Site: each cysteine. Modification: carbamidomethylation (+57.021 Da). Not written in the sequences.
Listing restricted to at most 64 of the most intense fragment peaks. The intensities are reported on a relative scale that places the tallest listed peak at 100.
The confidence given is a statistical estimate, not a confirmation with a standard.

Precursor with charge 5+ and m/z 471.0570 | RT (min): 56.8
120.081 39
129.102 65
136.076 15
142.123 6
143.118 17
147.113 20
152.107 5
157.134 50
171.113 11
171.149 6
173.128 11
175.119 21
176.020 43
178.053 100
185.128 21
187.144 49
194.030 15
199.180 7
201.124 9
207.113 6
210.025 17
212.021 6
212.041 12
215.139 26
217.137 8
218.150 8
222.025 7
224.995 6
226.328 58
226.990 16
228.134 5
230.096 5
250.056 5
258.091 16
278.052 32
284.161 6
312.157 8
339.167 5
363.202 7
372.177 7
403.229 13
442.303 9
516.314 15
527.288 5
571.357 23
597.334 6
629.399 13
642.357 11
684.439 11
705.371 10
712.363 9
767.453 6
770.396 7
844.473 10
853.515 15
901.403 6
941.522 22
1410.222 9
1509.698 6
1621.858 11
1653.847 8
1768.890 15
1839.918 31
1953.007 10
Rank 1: ALLTLADGGRDESLKVDEHLAK
Probability correct: 90%
Theoretical neutral mass: 2350.2492 Da
Mass error: -0.3 ppm
Share of listed intensity explained: 24%
Cleavages seen: 9 of 21
Order not fixed by the main ion series: A1-L2, L3-T4, G8-V16, E18-L20
Ions assigned: 129.102 (y(1)-H2O), 147.113 (y(1)), 157.134 (a(2)), 185.128 (b(2)), 201.124 (y(2)-NH3), 218.150 (y(2)), 597.334 (y(5)), 712.363 (y(6)), 1653.847 (y(15)), 1768.890 (y(16)), 1839.918 (y(17)), 1953.007 (y(18))

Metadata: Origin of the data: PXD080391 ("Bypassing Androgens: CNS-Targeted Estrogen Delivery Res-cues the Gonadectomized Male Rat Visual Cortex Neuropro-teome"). The material is from Rattus norvegicus. The sample: strain: Brown Norway; material: visual cortex. The peptides come from proteins digested with trypsin. Tandem mass spectra were obtained on Orbitrap Exploris 480.